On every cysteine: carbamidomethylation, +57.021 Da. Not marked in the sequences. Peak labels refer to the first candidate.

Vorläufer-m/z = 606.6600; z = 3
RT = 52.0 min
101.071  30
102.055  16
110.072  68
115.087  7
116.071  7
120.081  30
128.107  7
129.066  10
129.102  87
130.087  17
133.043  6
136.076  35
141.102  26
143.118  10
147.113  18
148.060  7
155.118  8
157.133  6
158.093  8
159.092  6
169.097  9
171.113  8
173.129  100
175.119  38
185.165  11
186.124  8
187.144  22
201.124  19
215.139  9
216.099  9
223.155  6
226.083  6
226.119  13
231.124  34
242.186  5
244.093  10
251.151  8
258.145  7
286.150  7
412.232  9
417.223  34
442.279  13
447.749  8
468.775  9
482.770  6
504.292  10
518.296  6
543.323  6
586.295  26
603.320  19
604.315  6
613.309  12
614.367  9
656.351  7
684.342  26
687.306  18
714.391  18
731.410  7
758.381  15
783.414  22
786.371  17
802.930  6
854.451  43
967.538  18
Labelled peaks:
ion	m/z
y1	175.119
y4	613.309
y5	684.342
y6	783.414
y7	854.451
y8	967.538
b2	201.124
b5	586.295
b6	714.391
b8++	482.770
y1-NH3	158.093
y2-NH3	286.150
b7-H2O++	417.223
a2	173.129
internal AV-CO	143.118
internal AV	171.113
internal HL-CO	223.155
internal HL	251.151
imm. Q	101.071
imm. H	110.072
imm. F	120.081
imm. Y	136.076
Possible identities:
1) SINRDKHLAVAYFQR | strong, 90%
Elemental formula: C81H128N26O22; Theoretical neutral mass: 1816.9696 Da; Precursor mass error: -6.3 ppm; Protein match: Neutrophil cytosol factor 2 (NCF2, P19878); Organism: Homo sapiens; Measured neutral mass: 1816.958 Da

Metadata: The origin of the sample is Homo sapiens. Sample conditions: material: peripheral blood mononuclear cells; treatment: inflammatory stimulation; extract: cytoplasmic protein fraction; method: Q Exactive, shotgun LC-MS/MS. The peptides result from digestion with trypsin. Which fragmentation method? HCD.